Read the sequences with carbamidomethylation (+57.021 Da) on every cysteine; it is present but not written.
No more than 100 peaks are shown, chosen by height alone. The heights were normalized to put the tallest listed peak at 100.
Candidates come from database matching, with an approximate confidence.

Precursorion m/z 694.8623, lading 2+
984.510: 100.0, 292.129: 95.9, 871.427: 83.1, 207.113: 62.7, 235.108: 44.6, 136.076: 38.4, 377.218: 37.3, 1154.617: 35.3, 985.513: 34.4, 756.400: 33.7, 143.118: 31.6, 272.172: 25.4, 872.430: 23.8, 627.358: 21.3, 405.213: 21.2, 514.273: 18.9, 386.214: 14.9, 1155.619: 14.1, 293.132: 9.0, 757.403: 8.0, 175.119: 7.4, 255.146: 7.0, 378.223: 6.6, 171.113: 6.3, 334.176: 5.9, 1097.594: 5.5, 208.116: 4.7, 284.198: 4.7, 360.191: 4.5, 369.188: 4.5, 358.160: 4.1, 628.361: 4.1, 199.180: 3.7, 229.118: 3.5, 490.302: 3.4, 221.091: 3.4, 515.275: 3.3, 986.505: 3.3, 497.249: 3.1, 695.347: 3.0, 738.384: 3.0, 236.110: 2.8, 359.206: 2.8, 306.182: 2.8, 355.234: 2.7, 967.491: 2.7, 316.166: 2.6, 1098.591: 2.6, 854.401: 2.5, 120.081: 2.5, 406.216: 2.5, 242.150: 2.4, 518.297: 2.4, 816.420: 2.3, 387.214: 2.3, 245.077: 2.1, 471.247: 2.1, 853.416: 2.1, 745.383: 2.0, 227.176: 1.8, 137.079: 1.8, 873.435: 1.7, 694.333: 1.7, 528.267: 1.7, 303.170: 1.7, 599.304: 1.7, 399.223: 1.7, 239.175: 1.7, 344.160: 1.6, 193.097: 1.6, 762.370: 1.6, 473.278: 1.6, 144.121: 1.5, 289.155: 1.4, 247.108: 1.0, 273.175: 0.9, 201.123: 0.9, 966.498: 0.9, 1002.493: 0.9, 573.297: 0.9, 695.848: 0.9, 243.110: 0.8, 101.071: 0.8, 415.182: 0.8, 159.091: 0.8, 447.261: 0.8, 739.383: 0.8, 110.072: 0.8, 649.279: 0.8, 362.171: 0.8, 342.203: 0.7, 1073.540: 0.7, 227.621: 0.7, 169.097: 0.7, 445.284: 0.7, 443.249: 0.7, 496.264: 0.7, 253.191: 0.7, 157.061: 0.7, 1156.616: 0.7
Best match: AYGIIDEIQNPR
Estimated confidence: 0.99
Modified residues: none; Elemental formula: C61H97N17O20; Calculated monoisotopic mass: 1387.7096 Da; Error: +0.3 ppm; Bonds covered: 10 of 11; Species: Myxococcus xanthus; Neutral mass: 1387.710 Da; Residues whose order the peaks leave open: A1-Y2
Matched peaks: 175.119 y1, 272.172 y2, 386.214 y3, 514.273 y4, 627.358 y5, 756.400 y6, 871.427 y7, 984.510 y8, 1097.594 y9, 1154.617 y10, 235.108 b2, 292.129 b3, 405.213 b4, 518.297 b5, 762.370 b7, 255.146 y2-NH3, 369.188 y3-NH3, 496.264 y4-H2O, 497.249 y4-NH3, 738.384 y6-H2O, 853.416 y7-H2O, 854.401 y7-NH3, 966.498 y8-H2O, 967.491 y8-NH3, 207.113 a2, 377.218 a4, 490.302 a5, 143.118 int(GI-CO), 171.113 int(GI), 193.097 int(YG-CO), 199.180 int(II-CO), 201.123 int(ID-CO), 221.091 int(YG), 227.176 int(II), 229.118 int(ID), 242.150 int(IQ), 243.110 int(QN), 245.077 int(DE), 284.198 int(GII), 334.176 int(YGI), 342.203 int(IID), 358.160 int(IDE), 399.223 int(GIID), 447.261 int(YGII), 471.247 int(IIDE), 101.071 imm. Q, 136.076 imm. Y, 137.079 imm. Y M+1, 144.121 int(GI-CO) M+1, 208.116 a2 M+1, 236.110 b2 M+1, 273.175 y2 M+1, 293.132 b3 M+1, 378.223 a4 M+1, 387.214 y3 M+1, 406.216 b4 M+1, 515.275 y4 M+1, 628.361 y5 M+1, 739.383 y6-H2O M+1, 757.403 y6 M+1, 872.430 y7 M+1, 873.435 y7 M+2, 985.513 y8 M+1, 1098.591 y9 M+1, 1155.619 y10 M+1, 1156.616 y10 M+2
Likely co-fragmented peptide: AFPAWAATPATER, charge 2, m/z 694.85; its peaks: 316.166 b3, 573.297 y5, 745.383 y7, 816.420 y8, 1073.540 y10

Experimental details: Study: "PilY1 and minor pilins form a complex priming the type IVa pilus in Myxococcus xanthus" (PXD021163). Sample organism: Myxococcus xanthus DK 1622. Conditions of this sample: strain: DK1622 derivative. Proteins were cut into peptides with trypsin. Which instrument? Q Exactive.